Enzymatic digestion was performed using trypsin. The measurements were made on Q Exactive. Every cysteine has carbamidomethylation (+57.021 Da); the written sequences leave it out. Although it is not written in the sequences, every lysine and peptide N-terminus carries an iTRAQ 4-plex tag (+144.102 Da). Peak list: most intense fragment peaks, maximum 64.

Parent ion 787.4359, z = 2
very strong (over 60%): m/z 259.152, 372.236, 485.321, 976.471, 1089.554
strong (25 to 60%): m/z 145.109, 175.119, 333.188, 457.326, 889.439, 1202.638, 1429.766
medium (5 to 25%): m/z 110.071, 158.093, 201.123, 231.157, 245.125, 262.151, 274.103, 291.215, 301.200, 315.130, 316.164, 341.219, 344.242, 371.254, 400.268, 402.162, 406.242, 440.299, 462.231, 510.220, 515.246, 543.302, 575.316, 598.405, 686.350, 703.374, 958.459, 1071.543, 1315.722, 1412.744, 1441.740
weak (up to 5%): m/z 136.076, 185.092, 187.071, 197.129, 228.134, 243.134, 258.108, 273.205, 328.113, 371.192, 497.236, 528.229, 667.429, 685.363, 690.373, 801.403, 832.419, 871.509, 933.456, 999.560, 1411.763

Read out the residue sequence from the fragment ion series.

With m/z 787.4359 and charge 2+, the precursor has a neutral mass of 1572.857 Da.

y ions: C-terminus first, starting mass water plus a proton (19.018):
y1 175.119: +156.101 = R
y2 262.151: +87.032 = S
y3 333.188: +71.037 = A
y4 462.231: +129.043 = E
y5 575.316: +113.085 = L/I
y6 703.374: +128.058 = Q
y7 832.419: +129.045 = E
y8 889.439: +57.020 = G
y9 976.471: +87.032 = S
y10 1089.554: +113.083 = L/I
y11 1202.638: +113.084 = L/I
y12 1315.722: +113.084 = L/I
Subtract the last y ion from the whole peptide (MH+): 258.14 = N with the terminal +144.10

Stepping through the b ions from the N-terminus, beginning from a proton (1.007):
b1 259.152: +258.145 = N with the terminal +144.10
b2 372.236: +113.084 = L/I
b3 485.321: +113.085 = L/I
b4 598.405: +113.084 = L/I
b? 871.509: +273.104 = maybe C(+57.02) + L/I, or S + W; order not shown
b? 999.560: +128.051 = Q

Peptide match NLLLSGEQLEASR; calc. mass 1572.859 Da. The steps do not tell L from I, so the letters chosen there are not shown by the ladders.

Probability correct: 0.99
Ions assigned: 372.236 b(2)+, 259.152 b(1)+, 976.471 y(9)+, 1089.554 y(10)+, 485.321 b(3)+, 1202.638 y(11)+, 175.119 y(1)+, 333.188 y(3)+, 889.439 y(8)+, 457.326 a(3)+, 145.109 tag ion, 344.242 a(2)+, 703.374 y(6)+, 1315.722 y(12)+, 598.405 b(4)+, 231.157 a(1)+, 402.162 internal-SGEQ, 201.123 internal-LS, 274.103 internal-SGE, 315.130 internal-GEQ, 462.231 y(4)+, 575.316 y(5)+, 262.151 y(2)+, 158.093 y(1)-NH3+, 245.125 y(2)-NH3+, 1071.543 y(10)-H2O+, 958.459 y(9)-H2O+, 316.164 y(3)-NH3+, 686.350 y(6)-NH3+, 667.429 b(5)-H2O+, 832.419 y(7)+, 243.134 internal-LE, 871.509 b(7)+, 999.560 b(8)+, 371.192 internal-EQL, 685.363 y(6)-H2O+, 187.071 internal-GE, 258.108 internal-EQ